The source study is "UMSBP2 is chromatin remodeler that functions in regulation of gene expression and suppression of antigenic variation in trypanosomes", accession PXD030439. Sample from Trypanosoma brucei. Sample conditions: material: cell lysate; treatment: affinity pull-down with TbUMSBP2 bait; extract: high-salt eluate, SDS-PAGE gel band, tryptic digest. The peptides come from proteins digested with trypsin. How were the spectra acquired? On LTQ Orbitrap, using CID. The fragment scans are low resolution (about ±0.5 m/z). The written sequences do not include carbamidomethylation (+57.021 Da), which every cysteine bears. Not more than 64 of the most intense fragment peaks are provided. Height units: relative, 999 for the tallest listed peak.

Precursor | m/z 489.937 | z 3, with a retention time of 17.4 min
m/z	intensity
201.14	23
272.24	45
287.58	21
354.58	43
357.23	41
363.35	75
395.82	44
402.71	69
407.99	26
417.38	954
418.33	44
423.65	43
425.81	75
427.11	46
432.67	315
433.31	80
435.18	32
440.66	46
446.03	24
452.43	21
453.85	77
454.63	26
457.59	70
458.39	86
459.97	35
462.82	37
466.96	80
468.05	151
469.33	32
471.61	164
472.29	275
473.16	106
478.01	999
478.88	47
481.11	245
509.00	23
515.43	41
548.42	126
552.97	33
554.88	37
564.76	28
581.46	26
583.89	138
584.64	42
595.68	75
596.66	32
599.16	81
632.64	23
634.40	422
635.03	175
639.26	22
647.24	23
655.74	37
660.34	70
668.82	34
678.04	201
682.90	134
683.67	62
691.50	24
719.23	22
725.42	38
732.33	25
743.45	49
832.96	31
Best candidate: LSTANQKPINEPR
Probability: 0.99
Modifications: none | Formula: C62H106N20O21 | Theoretical neutral mass: 1466.7841 Da | Intensity explained: 31% | Bond coverage: 6 of 12 | Residues whose order the peaks leave open: N5-K7, P8-E11, P12-R13
Peak identities:
201.14	23	?
272.24	45	y2
287.58	21	?
354.58	43	?
357.23	41	?
363.35	75	?
395.82	44	?
402.71	69	?
407.99	26	?
417.38	954	y11-18^3+
418.33	44	?
423.65	43	?
425.81	75	?
427.11	46	?
432.67	315	?
433.31	80	?
435.18	32	?
440.66	46	?
446.03	24	?
452.43	21	?
453.85	77	?
454.63	26	?
457.59	70	?
458.39	86	?
459.97	35	?
462.82	37	?
466.96	80	?
468.05	151	?
469.33	32	?
471.61	164	?
472.29	275	?
473.16	106	?
478.01	999	?
478.88	47	?
481.11	245	?
509.00	23	?
515.43	41	?
548.42	126	y9^2+
552.97	33	?
554.88	37	?
564.76	28	?
581.46	26	?
583.89	138	y10^2+
584.64	42	?
595.68	75	?
596.66	32	?
599.16	81	b11^2+
632.64	23	?
634.40	422	y11^2+
635.03	175	?
639.26	22	?
647.24	23	?
655.74	37	?
660.34	70	?
668.82	34	?
678.04	201	y12^2+
682.90	134	?
683.67	62	?
691.50	24	?
719.23	22	?
725.42	38	?
732.33	25	?
743.45	49	b7
832.96	31	?